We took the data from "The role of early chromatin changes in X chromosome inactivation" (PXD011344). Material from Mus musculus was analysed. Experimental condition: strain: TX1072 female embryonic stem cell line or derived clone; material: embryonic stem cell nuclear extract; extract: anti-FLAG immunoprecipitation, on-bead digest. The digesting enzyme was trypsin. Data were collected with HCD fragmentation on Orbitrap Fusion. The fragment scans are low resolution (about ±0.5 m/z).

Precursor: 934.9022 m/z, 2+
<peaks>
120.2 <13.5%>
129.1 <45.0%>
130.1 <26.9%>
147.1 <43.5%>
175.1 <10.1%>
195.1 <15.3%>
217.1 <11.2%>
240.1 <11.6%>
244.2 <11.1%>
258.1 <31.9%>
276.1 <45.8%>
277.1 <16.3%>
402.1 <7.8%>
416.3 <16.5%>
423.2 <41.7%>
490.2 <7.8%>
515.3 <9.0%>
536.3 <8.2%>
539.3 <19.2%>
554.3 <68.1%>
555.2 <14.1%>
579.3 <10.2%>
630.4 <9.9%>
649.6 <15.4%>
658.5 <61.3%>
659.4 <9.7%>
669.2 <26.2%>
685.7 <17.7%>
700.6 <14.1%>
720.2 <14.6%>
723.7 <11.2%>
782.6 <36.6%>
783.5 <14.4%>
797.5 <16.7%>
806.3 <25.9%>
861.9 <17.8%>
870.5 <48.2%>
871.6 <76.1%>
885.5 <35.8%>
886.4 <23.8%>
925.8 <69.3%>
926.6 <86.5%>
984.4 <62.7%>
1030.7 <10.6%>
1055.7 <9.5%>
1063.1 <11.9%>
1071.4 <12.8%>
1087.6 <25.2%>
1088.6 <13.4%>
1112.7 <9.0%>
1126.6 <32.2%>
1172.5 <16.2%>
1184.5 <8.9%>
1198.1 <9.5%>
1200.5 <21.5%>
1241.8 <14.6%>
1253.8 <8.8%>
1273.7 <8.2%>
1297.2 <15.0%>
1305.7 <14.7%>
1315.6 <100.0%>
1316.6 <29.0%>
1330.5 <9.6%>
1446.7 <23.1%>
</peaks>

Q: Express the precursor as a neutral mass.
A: 1867.790 Da. Working: subtract the proton mass 1.00728 from the m/z, then multiply by 2.

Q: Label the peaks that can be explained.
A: {"120.2": "imm(F)", "129.1": "a1", "147.1": "y1", "258.1": "a2", "276.1": "y2", "423.2": "y3", "536.3": "y4-H2O or b11++", "539.3": "b5", "554.3": "y4", "555.2": "y4 isotope", "579.3": "b6-NH3", "658.5": "b13++", "797.5": "b15++", "861.9": "b16++", "885.5": "y7", "886.4": "y7 isotope", "925.8": "prec-H2O++", "984.4": "b10", "1071.4": "b11", "1087.6": "y9", "1088.6": "y9 isotope", "1172.5": "a12", "1200.5": "b12", "1273.7": "y11", "1315.6": "b13", "1316.6": "b13 isotope", "1330.5": "y12", "1446.7": "b14"}

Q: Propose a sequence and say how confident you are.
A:
- REGPVGGESDSEDMFEK (99%)

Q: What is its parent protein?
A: Microtubule cross-linking factor 1 (Mtcl1, Q3UHU5), residues 760 to 776.